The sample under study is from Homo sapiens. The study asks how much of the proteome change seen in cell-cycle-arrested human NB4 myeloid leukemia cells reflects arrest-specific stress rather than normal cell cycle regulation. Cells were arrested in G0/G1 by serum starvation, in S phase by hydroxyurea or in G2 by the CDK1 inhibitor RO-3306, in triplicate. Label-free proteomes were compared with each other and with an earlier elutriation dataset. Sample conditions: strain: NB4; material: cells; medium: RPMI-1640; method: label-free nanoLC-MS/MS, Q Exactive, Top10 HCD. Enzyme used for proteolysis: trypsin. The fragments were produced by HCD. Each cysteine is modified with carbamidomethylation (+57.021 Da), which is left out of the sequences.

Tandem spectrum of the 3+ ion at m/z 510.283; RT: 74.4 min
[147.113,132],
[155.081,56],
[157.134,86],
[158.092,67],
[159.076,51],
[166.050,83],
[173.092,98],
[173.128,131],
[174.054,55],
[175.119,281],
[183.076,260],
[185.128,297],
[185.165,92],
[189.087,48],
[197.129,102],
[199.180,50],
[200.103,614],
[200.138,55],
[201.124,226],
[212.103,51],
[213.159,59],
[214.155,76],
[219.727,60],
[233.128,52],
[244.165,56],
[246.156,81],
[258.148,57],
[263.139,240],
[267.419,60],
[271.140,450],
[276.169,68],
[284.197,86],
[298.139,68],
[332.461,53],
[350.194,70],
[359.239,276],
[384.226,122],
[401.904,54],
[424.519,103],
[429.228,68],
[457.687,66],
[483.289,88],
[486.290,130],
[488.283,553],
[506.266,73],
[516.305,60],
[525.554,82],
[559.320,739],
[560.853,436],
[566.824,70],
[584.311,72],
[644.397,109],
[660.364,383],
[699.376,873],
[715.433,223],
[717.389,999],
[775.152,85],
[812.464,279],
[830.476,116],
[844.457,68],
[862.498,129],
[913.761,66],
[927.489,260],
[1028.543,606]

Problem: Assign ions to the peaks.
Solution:
155.081,int(TA-H2O)
157.134,int(AL-CO)
158.092,y1-NH3+
159.076,int(GT)
173.092,int(TA)
173.128,int(VT-CO)
175.119,y1+
183.076,b2-NH3+
185.128,int(AL)
185.165,int(LV-CO)
200.103,b2+
201.124,int(VT)
213.159,int(LV)
246.156,y2+
271.140,b3+
284.197,int(ALV)
350.194,y7-H2O++
359.239,y3+
384.226,b4+
483.289,b5+
488.283,y4+
559.320,y5+
660.364,y6+
699.376,b7+
717.389,y7+
830.476,y8+
927.489,y9-H2O+
1028.543,y10-H2O+

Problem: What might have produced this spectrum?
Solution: AQALVTDLGTAELAR, probability 0.99

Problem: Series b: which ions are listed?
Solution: b2, b3, b4, b5 and b7.

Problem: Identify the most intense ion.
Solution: The signal at m/z 717.389 corresponds to y7+, namely the last 7 residues (GTAELAR), charge 1+.

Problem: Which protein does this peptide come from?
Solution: RAS protein activator like-3 (RASAL3, Q86YV0), residues 476 to 490.

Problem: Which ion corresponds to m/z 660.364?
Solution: Identity of m/z 660.364: y6+ - the last 6 residues (TAELAR), charge 1+.